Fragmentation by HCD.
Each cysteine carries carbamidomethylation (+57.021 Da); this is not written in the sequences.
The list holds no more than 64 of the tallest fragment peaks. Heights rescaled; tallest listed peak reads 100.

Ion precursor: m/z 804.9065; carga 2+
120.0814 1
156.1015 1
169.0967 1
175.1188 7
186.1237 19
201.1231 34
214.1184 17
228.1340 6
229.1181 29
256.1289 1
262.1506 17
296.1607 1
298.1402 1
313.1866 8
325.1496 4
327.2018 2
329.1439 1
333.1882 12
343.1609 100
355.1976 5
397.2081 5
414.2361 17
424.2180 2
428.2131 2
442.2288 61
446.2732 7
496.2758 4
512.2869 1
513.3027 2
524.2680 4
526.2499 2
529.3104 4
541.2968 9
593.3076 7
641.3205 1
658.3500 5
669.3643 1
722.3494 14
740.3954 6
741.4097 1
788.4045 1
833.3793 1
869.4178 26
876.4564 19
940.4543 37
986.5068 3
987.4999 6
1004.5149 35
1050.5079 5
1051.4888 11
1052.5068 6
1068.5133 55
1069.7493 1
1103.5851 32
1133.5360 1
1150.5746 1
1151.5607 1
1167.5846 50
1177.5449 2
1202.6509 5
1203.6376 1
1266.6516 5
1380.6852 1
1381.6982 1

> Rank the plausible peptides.
DINVVQAFEM[Oxidation]LASR
Estimated confidence: 0.99
Other candidates: none

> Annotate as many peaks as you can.
343.1609 b_3, 442.2288 b_4, 1068.5133 y_9, 1167.5846 y_10, 940.4543 y_8, 1004.5149 y_9-CH4SO, 201.1231 a_2, 1103.5851 y_10-CH4SO, 229.1181 b_2, 869.4178 y_7, 186.1237 int(NV-CO), 876.4564 y_8-CH4SO, 262.1506 y_2, 214.1184 int(NV), 414.2361 a_4, 722.3494 y_6, 333.1882 y_3, 1051.4888 y_9-NH3, 541.2968 b_5, 313.1866 int(NVV), 446.2732 y_4, 593.3076 y_5, 175.1188 y_1, 228.1340 int(IN), 740.3954 b_7, 1202.6509 y_11-CH4SO, 1266.6516 y_11, 1050.5079 y_9-H2O, 658.3500 y_6-CH4SO, 524.2680 b_5-NH3, 325.1496 b_3-H2O, 529.3104 y_5-CH4SO, 327.2018 int(INV), 513.3027 a_5, 526.2499 y_9-NH3^2, 424.2180 b_4-H2O, 1381.6982 y_12 isotope, 120.0814 immonium F, 1380.6852 y_12